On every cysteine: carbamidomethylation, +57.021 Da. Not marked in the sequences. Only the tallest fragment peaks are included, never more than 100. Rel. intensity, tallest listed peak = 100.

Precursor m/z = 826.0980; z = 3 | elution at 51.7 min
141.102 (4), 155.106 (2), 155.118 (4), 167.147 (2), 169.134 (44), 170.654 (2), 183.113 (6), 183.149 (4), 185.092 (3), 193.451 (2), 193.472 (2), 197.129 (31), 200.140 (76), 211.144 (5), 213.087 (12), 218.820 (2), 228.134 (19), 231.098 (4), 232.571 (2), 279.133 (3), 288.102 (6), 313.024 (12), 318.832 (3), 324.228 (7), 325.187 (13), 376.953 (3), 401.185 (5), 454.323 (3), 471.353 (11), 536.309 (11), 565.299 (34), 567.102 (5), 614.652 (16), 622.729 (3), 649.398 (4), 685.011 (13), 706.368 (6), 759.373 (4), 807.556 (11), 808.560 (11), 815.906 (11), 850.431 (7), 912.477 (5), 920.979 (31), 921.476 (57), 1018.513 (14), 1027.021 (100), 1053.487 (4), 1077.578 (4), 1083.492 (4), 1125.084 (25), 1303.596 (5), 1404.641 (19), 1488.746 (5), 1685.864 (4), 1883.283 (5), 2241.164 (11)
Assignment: NLPVPDPILLTNSHDGLDGPTYK
How sure: 90%
Mods: none | Chemical formula: C111H174N28O36 | Calculated monoisotopic mass: 2475.2646 Da | Precursor mass error: +3.1 ppm | Share of listed intensity explained: 75% | Measured neutral mass: 2475.272 Da
Identified fragments: 169.134 [internal-PV-CO], 183.149 [internal-LP-CO], 185.092 [internal-PD-CO], 197.129 [internal-PV], 200.140 [a2], 211.144 [internal-LP], 213.087 [internal-PD], 228.134 [b2], 324.228 [internal-PIL], 325.187 [b3], 536.309 [internal-PDPIL], 565.299 [y5], 649.398 [internal-PDPILL], 759.373 [y14²⁺], 815.906 [y15²⁺], 850.431 [y8], 912.477 [y17-NH3²⁺], 920.979 [y17²⁺], 921.476 [y17²⁺ iso1], 1018.513 [y19-NH3²⁺], 1027.021 [y19²⁺], 1125.084 [y21²⁺], 1303.596 [y12], 1404.641 [y13]

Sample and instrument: Organism: Homo sapiens. Fragmentation was done with HCD.